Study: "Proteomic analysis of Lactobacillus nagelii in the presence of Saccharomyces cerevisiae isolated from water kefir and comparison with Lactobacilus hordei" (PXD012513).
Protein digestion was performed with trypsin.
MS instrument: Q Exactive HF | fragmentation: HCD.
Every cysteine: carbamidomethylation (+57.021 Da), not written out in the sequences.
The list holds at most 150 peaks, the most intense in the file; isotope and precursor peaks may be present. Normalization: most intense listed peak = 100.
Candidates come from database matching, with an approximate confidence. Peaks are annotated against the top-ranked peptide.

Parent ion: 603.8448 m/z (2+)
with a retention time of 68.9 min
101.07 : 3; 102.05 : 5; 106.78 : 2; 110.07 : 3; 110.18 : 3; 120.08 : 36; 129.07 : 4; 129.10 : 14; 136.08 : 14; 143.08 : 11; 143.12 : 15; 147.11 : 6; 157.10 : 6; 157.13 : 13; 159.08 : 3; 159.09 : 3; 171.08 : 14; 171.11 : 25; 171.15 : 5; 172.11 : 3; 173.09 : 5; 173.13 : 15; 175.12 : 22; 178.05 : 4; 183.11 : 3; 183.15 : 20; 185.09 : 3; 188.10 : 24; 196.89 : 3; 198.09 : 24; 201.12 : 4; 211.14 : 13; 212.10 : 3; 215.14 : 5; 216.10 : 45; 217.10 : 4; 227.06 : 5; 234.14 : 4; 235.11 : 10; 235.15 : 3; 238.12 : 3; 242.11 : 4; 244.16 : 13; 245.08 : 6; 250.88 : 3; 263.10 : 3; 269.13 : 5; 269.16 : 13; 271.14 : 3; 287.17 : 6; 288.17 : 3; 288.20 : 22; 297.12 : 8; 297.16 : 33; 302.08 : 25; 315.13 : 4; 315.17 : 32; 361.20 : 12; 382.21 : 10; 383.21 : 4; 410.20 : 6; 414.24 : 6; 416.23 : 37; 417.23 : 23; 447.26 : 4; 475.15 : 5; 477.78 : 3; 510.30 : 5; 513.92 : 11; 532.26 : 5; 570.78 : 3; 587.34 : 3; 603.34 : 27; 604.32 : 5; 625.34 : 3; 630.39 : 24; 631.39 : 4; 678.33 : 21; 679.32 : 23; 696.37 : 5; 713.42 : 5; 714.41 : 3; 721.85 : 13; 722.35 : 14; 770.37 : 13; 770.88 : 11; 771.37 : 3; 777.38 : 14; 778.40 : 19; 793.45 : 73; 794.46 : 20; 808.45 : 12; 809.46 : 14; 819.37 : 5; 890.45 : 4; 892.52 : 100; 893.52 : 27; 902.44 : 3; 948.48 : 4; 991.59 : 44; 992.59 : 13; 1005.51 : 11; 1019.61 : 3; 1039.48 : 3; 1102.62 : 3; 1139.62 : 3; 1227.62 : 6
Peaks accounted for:
- immonium Q, 101.07
- immonium Y, 136.08
- int(TV-CO), 173.13
- y1, 175.12
- int(TV-H2O), 183.11
- a2, 188.10
- b2-H2O, 198.09
- int(TV), 201.12
- b2, 216.10
- b2 iso1, 217.10
- a3, 287.17
- a3 iso1, 288.17
- y2, 288.20
- b3-H2O, 297.16
- b3, 315.17
- b4, 414.24
- y5, 630.39
- y6, 793.45
- y6 iso1, 794.46
- y7, 892.52
- y7 iso1, 893.52
- y8, 991.59
- y8 iso1, 992.59
Peptide call: NTVVYTQIIR
Confidence: 0.99
Alternative assignments: none in contention
Elemental formula: C54H91N15O16; Monoisotopic mass: 1205.6768 Da; Share of listed intensity explained: 44%; Bond coverage: 6 of 9; Organism: Liquorilactobacillus hordei; Observed mass: 1205.675 Da; Stretches of unproven order: N1-T2, T6-I8